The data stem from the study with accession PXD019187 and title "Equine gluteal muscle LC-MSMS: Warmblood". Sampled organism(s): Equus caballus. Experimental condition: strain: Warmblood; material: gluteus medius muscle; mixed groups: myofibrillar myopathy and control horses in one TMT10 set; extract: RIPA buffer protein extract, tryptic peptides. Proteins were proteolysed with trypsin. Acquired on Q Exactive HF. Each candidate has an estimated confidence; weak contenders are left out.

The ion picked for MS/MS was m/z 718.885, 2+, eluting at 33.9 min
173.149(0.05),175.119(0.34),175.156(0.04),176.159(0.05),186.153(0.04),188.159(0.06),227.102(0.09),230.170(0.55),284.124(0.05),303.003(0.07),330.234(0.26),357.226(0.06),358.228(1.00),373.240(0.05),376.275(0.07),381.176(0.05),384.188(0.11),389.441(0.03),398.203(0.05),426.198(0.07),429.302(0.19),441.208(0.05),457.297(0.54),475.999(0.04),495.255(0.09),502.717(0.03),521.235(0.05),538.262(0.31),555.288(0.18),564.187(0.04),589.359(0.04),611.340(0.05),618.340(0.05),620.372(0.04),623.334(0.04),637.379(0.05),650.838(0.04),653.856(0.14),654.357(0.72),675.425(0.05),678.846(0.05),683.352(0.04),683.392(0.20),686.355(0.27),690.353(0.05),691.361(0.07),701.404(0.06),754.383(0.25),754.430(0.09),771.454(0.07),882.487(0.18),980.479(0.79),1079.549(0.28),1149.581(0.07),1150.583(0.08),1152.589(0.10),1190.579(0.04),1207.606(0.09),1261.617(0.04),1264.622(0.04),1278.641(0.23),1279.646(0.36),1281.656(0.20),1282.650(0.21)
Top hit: (tmt)-QVPEAQPGPER
Assignment confidence: 0.99
Modifications: a TMT 6/10/11-plex tag on the N-terminus
Formula: C59[13C]4H102N17[15N]O20
Calculated monoisotopic mass: 1435.7622 Da
Intensity explained: 58%
Backbone bonds with an ion: 6 of 10
Protein: Perilipin-4 (PLIN4, A0A3Q2LFC7)
Residues: 1272-1282
Taxon: Equus caballus
Residues the ladder does not order: P3-E4, P7-E10
Fragment annotation: y(1)+ (175.119); y(5)+ (555.288); y(6)+ (683.352); y(7)+ (754.383); y(9)+ (980.479); y(10)+ (1079.549); b(1)+ (358.228); b(2)+ (457.297); b(4)+ (683.392); b(5)+ (754.430); b(6)+ (882.487); y(3)-NH3+ (384.188); y(4)-NH3+ (441.208); y(5)-NH3+ (538.262); a(1)+ (330.234); a(2)+ (429.302); internal-PE (227.102); internal-GPE (284.124); internal-PGPE (381.176); internal-PEAQ (426.198); intact tag (230.170)